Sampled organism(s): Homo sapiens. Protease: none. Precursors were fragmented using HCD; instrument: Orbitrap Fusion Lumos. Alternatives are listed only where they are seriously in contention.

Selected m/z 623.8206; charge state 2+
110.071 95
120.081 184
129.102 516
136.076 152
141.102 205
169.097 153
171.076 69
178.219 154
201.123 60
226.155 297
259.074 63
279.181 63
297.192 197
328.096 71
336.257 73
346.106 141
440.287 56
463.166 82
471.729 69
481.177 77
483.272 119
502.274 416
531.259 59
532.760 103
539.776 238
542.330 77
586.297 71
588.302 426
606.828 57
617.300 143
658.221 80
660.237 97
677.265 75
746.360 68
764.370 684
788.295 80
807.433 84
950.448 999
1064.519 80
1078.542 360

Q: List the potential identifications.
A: APKWFDGQRAA [near certain]

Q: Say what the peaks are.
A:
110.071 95 ?
120.081 184 imm F
129.102 516 ?
136.076 152 ?
141.102 205 a2
169.097 153 b2
171.076 69 ?
178.219 154 ?
201.123 60 ?
226.155 297 int. PK
259.074 63 ?
279.181 63 b3-H2O
297.192 197 b3
328.096 71 ?
336.257 73 ?
346.106 141 ?
440.287 56 ?
463.166 82 ?
471.729 69 ?
481.177 77 ?
483.272 119 b4
502.274 416 y5
531.259 59 y9-NH3^2
532.760 103 ?
539.776 238 y9^2
542.330 77 ?
586.297 71 ?
588.302 426 y10^2
606.828 57 ?
617.300 143 y6
658.221 80 ?
660.237 97 ?
677.265 75 ?
746.360 68 y7-H2O
764.370 684 y7
788.295 80 ?
807.433 84 ?
950.448 999 y8
1064.519 80 ?
1078.542 360 y9

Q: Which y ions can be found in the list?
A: y5, y6, y7, y8, y9 and y10.